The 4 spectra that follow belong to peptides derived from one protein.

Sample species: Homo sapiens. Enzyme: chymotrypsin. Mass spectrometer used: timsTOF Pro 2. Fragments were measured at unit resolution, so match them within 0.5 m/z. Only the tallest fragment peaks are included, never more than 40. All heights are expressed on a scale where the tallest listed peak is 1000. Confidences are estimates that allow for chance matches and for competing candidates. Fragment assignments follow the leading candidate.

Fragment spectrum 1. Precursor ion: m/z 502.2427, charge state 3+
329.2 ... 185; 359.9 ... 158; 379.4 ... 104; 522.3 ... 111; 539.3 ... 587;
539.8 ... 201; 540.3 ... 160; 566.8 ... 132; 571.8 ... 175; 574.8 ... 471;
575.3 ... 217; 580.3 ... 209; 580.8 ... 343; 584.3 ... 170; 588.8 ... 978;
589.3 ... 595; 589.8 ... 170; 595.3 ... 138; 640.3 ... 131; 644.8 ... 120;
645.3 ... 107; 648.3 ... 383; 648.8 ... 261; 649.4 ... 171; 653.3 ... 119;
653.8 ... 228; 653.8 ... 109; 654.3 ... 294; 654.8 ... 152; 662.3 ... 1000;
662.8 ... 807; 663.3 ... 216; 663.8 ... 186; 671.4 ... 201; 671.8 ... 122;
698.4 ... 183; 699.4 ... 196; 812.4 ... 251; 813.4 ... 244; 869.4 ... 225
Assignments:
329.2 → y2
584.3 → y4
698.4 → y5
812.4 → y6
869.4 → y7
671.4 → y11²⁺
539.3 → b9²⁺
588.8 → b10²⁺
662.3 → b11²⁺
Best match: YKDQTGNNRVFY, 99%

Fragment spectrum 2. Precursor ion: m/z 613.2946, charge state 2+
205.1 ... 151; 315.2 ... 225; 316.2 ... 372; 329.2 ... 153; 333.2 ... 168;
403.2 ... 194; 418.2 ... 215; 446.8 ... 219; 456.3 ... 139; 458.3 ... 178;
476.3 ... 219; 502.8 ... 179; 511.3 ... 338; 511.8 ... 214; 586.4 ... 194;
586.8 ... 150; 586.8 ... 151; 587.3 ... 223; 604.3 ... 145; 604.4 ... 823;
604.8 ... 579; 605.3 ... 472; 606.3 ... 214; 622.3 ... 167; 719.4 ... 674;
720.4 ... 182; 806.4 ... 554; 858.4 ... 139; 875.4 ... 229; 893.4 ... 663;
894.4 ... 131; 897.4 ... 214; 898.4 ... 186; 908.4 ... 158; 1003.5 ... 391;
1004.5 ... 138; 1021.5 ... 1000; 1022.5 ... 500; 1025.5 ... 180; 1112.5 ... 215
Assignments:
205.1 → y1
333.2 → y2
622.3 → y5
897.4 → y7
1025.5 → y8
1112.5 → y9
329.2 → b3
476.3 → b4
719.4 → b6
806.4 → b7
893.4 → b8
1021.5 → b9
511.3 → b9²⁺
315.2 → y2-H2O
316.2 → y2-NH3
403.2 → y3-NH3
458.3 → b4-H2O
586.4 → b5-H2O
587.3 → b5-NH3
875.4 → b8-H2O
1003.5 → b9-H2O
720.4 → b6 13C
894.4 → b8 13C
1022.5 → b9 13C
Best match: LSKFQDSSQW, 99%

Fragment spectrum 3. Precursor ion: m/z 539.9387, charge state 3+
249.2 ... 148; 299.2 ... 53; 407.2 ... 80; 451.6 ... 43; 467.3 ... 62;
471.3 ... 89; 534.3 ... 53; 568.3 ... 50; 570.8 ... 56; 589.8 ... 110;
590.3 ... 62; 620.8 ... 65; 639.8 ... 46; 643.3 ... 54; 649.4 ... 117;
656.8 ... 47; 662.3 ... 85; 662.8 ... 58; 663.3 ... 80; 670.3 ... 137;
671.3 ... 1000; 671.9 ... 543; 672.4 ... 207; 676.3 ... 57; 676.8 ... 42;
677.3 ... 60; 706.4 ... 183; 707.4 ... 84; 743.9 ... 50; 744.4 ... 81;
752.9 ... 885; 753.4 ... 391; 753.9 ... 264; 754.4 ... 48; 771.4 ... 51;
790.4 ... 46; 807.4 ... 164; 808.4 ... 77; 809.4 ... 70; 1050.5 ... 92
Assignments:
649.4 → y5
706.4 → y6
807.4 → y7
1050.5 → y9
589.8 → y10²⁺
671.3 → y11²⁺
752.9 → y12²⁺
568.3 → b4
677.3 → b11²⁺
790.4 → y7-NH3
662.3 → y11-H2O²⁺
743.9 → y12-H2O²⁺
249.2 → a2
707.4 → y6 13C
808.4 → y7 13C
Best match: IYYKDQTGNNRVF, 99%

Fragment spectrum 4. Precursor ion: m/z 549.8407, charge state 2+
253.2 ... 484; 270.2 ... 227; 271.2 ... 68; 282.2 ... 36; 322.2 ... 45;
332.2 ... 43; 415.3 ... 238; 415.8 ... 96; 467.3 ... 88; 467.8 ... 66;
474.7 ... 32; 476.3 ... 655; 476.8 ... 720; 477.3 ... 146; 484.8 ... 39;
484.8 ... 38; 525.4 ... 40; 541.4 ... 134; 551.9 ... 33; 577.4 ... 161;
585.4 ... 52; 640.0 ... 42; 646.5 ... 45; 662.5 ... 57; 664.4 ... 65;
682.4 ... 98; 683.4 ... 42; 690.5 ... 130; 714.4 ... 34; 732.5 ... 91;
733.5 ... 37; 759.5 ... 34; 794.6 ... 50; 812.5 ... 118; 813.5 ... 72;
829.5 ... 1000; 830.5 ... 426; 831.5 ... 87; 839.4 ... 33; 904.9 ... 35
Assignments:
322.2 → y2
732.5 → y6
829.5 → y7
415.3 → y7²⁺
270.2 → b2
577.4 → b5
690.5 → b6
467.3 → b8²⁺
714.4 → y6-H2O
812.5 → y7-NH3
253.2 → b2-NH3
759.5 → b7-H2O
662.5 → a6
733.5 → y6 13C
813.5 → y7-NH3 13C
830.5 → y7 13C
Best match: LRPPIISRF, 99%

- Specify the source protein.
  Retinoschisin (RS1, O15537).

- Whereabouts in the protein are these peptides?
  LSKFQDSSQW (113-122), IYYKDQTGNNRVF (164-176), YKDQTGNNRVFY (166-177), LRPPIISRF (190-198).

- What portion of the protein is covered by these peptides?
  Out of 224 residues, 33; that is 15%.